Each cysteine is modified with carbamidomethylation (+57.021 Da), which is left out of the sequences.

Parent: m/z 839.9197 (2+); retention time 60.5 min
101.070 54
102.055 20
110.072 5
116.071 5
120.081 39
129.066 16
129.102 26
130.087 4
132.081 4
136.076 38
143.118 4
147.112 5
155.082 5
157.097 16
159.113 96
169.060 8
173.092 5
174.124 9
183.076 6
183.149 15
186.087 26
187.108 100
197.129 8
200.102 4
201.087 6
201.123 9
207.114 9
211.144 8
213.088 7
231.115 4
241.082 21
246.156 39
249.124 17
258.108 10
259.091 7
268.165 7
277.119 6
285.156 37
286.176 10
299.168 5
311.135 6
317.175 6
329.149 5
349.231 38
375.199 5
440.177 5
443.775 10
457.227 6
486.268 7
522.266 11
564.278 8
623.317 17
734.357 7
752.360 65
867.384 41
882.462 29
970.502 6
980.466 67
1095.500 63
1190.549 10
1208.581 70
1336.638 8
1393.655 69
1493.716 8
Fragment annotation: y2 246.156, y3 375.199, y4 522.266, y5 623.317, y6 752.360, y7 867.384, y8 980.466, y9 1095.500, y10 1208.581, y11 1336.638, y12 1393.655, b2 187.108, b3 286.176, b3-H2O 268.165, a2 159.113, VG-CO internal 129.102, VG internal 157.097, EA-CO internal 173.092, EA-H2O internal 183.076, GQ internal 186.087, EA internal 201.087, TF-H2O internal 231.115, TF internal 249.124, FE internal 277.119, VGQ internal 285.156, LDLD internal 457.227, imm(Q) 101.070, imm(E) 102.055, imm(F) 120.081
Potential peptides:
  SVVGQLDLDETFEAR: 0.99
Monoisotopic mass: 1677.8210 Da; Precursor error: +2.3 ppm; Explained intensity: 73%; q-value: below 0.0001; Precursor neutral mass: 1677.825 Da

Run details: The sample: material: cell pellet. Proteins were proteolysed with trypsin. Acquisition instrument: Q Exactive.